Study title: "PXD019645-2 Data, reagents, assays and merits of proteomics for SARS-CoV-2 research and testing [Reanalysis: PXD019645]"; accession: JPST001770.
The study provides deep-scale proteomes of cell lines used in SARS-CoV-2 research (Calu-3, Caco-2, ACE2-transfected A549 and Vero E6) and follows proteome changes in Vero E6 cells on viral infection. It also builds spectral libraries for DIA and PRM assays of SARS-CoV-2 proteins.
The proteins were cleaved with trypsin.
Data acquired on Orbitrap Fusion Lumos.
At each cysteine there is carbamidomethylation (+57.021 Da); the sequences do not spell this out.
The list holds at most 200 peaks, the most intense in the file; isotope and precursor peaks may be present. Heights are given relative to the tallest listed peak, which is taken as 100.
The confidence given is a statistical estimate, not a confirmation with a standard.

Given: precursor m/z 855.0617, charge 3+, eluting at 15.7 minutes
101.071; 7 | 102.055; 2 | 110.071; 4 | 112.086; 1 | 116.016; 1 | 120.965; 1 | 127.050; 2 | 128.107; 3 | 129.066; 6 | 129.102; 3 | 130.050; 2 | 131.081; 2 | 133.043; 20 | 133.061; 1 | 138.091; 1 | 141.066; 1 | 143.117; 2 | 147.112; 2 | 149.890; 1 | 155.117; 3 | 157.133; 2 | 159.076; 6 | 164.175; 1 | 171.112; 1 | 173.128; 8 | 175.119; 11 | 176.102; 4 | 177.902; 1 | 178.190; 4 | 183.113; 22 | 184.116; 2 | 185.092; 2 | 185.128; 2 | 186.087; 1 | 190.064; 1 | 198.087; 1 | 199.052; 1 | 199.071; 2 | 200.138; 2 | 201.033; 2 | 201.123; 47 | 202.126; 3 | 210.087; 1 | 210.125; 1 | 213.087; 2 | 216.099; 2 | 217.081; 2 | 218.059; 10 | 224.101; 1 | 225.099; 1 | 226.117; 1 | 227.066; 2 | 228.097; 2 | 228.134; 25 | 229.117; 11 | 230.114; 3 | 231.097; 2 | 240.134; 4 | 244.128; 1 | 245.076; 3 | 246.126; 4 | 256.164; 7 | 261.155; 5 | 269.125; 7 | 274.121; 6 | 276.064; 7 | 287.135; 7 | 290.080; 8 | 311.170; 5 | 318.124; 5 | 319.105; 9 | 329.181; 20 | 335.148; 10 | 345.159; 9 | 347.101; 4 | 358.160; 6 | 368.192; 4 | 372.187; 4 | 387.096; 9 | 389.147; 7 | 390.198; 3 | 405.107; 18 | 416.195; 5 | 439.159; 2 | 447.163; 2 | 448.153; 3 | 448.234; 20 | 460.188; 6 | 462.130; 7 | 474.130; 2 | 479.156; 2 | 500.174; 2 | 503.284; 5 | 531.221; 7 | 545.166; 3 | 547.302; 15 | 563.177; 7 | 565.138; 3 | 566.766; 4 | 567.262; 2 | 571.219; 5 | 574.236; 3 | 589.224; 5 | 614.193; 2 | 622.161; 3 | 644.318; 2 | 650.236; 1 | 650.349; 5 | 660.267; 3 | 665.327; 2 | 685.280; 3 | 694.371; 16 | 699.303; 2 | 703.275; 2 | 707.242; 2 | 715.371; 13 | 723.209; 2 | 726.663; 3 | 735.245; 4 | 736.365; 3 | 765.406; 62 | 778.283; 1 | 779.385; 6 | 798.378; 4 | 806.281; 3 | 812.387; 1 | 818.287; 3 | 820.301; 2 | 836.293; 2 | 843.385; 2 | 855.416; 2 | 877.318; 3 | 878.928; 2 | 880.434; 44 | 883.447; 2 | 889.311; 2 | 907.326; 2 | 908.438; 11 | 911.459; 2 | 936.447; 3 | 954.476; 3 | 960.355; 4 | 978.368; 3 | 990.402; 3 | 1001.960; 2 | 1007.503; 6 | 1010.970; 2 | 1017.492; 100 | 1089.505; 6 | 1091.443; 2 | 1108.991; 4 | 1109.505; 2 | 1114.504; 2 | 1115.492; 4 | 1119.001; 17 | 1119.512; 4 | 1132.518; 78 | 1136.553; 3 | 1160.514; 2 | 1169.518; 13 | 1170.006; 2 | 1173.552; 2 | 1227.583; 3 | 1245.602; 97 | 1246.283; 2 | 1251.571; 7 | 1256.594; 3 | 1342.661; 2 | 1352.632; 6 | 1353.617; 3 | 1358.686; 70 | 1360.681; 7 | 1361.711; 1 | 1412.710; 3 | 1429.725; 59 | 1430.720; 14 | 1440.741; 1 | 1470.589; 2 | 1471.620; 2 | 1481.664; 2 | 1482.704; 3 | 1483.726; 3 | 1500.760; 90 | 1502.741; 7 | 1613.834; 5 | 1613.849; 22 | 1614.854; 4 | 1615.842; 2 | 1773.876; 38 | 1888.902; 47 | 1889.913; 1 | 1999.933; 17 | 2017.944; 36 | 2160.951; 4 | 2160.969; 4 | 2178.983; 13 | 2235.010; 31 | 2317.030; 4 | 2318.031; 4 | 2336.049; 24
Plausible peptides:
* GAVTGCEDCLAALLDHDAFVLCR (confident)
Modifications: only the fixed ones | Intensity explained: 77% | Bonds covered: 20 of 22 | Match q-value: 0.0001 | Measured neutral mass: 2562.163 Da | Order taken from the database: G1-A2, G5-C6
Fragment matches: {"175.119": "y1", "335.148": "y2", "448.234": "y3", "547.302": "y4", "694.371": "y5", "765.406": "y6", "880.434": "y7", "1017.492": "y8", "1132.518": "y9", "566.766": "y9^2", "1245.602": "y10", "1358.686": "y11", "1429.725": "y12", "715.371": "y12^2", "1500.760": "y13", "1613.849": "y14", "1773.876": "y15", "1888.902": "y16", "2017.944": "y17", "2235.010": "y19", "2336.049": "y20", "129.066": "b2", "228.134": "b3", "329.181": "b4", "318.124": "y2-NH3", "1114.504": "y9-H2O", "1115.492": "y9-NH3", "1227.583": "y10-H2O", "1483.726": "y13-NH3", "878.928": "y15-NH3^2", "936.447": "y16-NH3^2", "1999.933": "y17-H2O", "2160.951": "y18-NH3", "1108.991": "y19-H2O^2", "210.125": "b3-H2O", "311.170": "b4-H2O", "368.192": "b5-H2O", "101.071": "a2", "200.138": "a3", "131.081": "TG-CO internal", "141.066": "TG-H2O internal", "143.117": "AV-CO internal", "157.133": "LA-CO internal", "159.076": "TG internal", "171.112": "AV internal", "173.128": "VT-CO internal", "183.113": "VT-H2O internal", "185.128": "LA internal", "190.064": "GC-CO internal", "201.123": "VT internal", "217.081": "ED-CO internal", "218.059": "GC internal", "227.066": "ED-H2O internal", "229.117": "LD internal", "245.076": "ED internal", "246.126": "CL-CO internal", "256.164": "LAA internal", "274.121": "CL internal", "276.064": "DC internal", "290.080": "CE internal", "319.105": "TGC internal", "345.159": "CLA internal", "347.101": "GCE internal", "387.096": "CED-H2O internal", "389.147": "DCL internal", "405.107": "CED internal", "416.195": "CLAA internal", "439.159": "DHDA internal", "460.188": "DCLA internal", "462.130": "GCED internal", "565.138": "CEDC internal", "102.055": "imm E", "110.071": "imm H", "112.086": "imm R-NH3", "133.043": "imm C(cam)", "184.116": "VT-H2O internal isotope", "202.126": "VT internal isotope", "1430.720": "y12 isotope", "1614.854": "y14 isotope", "1889.913": "y16 isotope"}